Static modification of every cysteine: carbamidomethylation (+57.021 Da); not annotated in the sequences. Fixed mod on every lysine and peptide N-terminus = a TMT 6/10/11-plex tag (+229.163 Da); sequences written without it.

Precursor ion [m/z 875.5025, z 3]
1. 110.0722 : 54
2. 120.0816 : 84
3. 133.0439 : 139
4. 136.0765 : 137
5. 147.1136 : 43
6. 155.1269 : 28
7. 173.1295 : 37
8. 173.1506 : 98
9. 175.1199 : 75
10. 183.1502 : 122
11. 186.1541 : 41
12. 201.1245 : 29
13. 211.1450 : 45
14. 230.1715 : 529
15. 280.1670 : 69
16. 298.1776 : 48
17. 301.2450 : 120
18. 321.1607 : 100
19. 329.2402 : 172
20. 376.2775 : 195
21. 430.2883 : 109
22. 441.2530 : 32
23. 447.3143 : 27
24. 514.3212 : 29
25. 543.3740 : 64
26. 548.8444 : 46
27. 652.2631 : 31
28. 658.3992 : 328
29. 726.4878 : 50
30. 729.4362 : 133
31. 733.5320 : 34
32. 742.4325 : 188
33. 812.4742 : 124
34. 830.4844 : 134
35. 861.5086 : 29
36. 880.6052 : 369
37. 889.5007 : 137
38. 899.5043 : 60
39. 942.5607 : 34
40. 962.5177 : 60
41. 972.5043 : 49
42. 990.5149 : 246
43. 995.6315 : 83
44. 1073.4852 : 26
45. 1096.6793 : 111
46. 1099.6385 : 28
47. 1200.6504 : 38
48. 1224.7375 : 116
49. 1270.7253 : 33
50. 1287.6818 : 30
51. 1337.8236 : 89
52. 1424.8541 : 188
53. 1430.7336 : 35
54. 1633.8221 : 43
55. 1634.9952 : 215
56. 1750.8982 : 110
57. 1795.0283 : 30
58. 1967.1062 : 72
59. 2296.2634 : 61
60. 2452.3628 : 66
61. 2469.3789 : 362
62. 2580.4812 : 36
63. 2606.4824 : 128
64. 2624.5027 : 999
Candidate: VTLDATCPISLQTDFKK
Posterior probability: 99%
Mods: only the fixed ones | Molecular formula: C109[13C]12H201N24[15N]3O34S | Precursor error: -0.3 ppm | Share of listed intensity explained: 74% | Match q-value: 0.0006 | From protein: Periplasmic nitrate reductase (napA, P39185) | Location: 807-823 | Observed mass: 2623.486 Da | Residues whose order the peaks leave open: P8-I9
Matched peaks: imm. F (120.0816), imm. C(cam) (133.0439), int IS-CO (173.1295), int PI-CO (183.1502), int IS (201.1245), int PI (211.1450), tag ion (230.1715), int PIS-H2O (280.1670), int PIS (298.1776), a1 (301.2450), b1 (329.2402), y1 (376.2775), b2 (430.2883), b3 (543.3740), y5++ (548.8444), b4 (658.3992), b5 (729.4362), y2 (733.5320), b6-H2O (812.4742), b6 (830.4844), y3 (880.6052), y11-NH3++ (889.5007), a7 (962.5177), b7-H2O (972.5043), b7 (990.5149), y4 (995.6315), y5 (1096.6793), b9 (1200.6504), y6 (1224.7375), b10 (1287.6818), y7 (1337.8236), y8 (1424.8541), y10 (1634.9952), y11 (1795.0283), y13 (1967.1062), y16 (2296.2634), precursor (2624.5027)

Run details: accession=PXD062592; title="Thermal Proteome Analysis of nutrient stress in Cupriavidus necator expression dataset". This one is from Cupriavidus necator H16. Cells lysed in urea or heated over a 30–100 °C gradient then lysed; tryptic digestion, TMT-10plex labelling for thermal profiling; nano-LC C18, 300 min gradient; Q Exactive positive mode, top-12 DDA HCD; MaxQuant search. Recorded for this sample: strain: H16; material: cells. Peptides were generated by digestion with trypsin. Acquisition instrument: Q Exactive. Peaks come from MaxQuant's processed lists, in which most multiply charged fragments are given as 1+.